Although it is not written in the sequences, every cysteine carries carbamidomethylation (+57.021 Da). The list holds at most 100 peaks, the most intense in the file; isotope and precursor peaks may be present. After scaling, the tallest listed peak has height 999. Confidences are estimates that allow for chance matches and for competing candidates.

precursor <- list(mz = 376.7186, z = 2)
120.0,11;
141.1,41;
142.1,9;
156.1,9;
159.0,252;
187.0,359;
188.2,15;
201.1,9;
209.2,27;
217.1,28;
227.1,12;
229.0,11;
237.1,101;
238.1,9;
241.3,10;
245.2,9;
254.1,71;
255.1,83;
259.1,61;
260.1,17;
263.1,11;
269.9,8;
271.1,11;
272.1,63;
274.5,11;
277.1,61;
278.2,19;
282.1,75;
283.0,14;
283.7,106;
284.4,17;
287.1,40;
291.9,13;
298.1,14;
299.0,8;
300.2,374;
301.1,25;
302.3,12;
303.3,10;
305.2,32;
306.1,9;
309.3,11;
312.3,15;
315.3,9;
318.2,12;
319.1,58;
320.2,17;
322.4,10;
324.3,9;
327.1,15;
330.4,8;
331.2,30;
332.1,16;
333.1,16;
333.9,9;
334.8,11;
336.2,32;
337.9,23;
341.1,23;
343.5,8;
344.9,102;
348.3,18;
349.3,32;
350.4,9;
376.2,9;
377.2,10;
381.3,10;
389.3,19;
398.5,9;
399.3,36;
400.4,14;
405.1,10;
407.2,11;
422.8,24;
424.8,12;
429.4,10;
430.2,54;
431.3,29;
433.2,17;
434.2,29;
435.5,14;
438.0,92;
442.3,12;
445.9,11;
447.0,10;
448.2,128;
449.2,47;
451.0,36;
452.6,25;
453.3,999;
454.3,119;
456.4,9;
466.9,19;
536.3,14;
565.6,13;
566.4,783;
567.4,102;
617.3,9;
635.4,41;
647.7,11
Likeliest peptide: DALVHVV 99%
Mods: none
Elemental formula: C34H57N9O10
Calculated mass: 751.4228 Da
Mass error: -0.3 ppm
Matched intensity: 63%
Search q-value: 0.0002
From protein: Uncharacterized GTP-binding protein C428.15 (SPBC428.15, O94362)
Annotation:
- y2, 217.1
- y4, 453.3
- y5, 566.4
- y5(2+), 283.7
- b2, 187.0
- b3, 300.2
- b4, 399.3
- b6, 635.4
- y3-H2O, 336.2
- b3-H2O, 282.1
- a2, 159.0
- a3, 272.1
- y4 M+1, 454.3
- y5 M+1, 567.4

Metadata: The sample comes from Schizosaccharomyces pombe OY26. Cells lysed in RIPA with protease inhibitors, short in-gel run on 4-12% Bis-Tris gel, reduction/alkylation, in-gel digestion (AspN or GluC, 16 h), C18 StageTip desalting; nanoLC C18 110 min gradient, Orbitrap Elite, top-20 CID in ion trap. Sample conditions: strain: oy26; material: whole cell lysate; extract: in-gel digest with AspN. Digestion protease: Asp-N. The fragmentation method was CID, and the measurements were made on LTQ Orbitrap Elite. Fragment masses are of low resolution, good to about 0.5 m/z.